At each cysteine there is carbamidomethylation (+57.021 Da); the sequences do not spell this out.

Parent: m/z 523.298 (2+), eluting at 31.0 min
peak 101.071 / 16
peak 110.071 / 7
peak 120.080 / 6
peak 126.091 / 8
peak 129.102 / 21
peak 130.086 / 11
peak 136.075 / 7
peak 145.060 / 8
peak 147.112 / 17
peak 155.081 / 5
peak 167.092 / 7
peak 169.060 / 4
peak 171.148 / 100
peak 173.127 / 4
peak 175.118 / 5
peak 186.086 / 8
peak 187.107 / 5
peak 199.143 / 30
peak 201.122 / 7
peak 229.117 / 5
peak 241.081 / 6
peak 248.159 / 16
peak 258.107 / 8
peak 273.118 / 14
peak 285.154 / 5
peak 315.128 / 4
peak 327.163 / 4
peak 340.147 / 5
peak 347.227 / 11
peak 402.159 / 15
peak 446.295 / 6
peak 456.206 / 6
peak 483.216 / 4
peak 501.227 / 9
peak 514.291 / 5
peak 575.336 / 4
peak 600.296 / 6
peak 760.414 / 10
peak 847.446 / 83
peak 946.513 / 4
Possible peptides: {"VVSGQEVVTK": "99%"}
Formula: C45H80N12O16
Calculated monoisotopic mass: 1044.5815 Da
Cleavages seen: 8 of 9
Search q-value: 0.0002
Precursor neutral mass: 1044.581 Da
Peak labels: y(1) +K at 147.112 | y(2) +T at 248.159 | y(3) +V at 347.227 | y(4) +V at 446.295 | y(5) +E at 575.336 | y(7) +GQ at 760.414 | y(8) +S at 847.446 | y(9) +V at 946.513 | b(2) +VV at 199.143 | b(6) at 600.296 | y(1)-H2O at 129.102 | y(1)-NH3 at 130.086 | a(2) at 171.148 | p-H2O 2+ at 514.291 | int SG at 145.060 | int VT-CO at 173.127 | int GQ at 186.086 | int VS at 187.107 | int VT at 201.122 | int EV at 229.117 | int QE at 258.107 | int SGQ at 273.118 | int GQE at 315.128 | int SGQE at 402.159 | Q immonium at 101.071

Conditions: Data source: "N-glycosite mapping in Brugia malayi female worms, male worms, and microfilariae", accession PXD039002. The sample was obtained from Brugia malayi. Conditions of this sample: material: microfilariae; time: microfilariae; treatment: PNGase F deglycosylation in 18O water; extract: total tryptic peptides (no enrichment). Digestion enzyme: trypsin. Instrument: Q Exactive (fragmentation by HCD).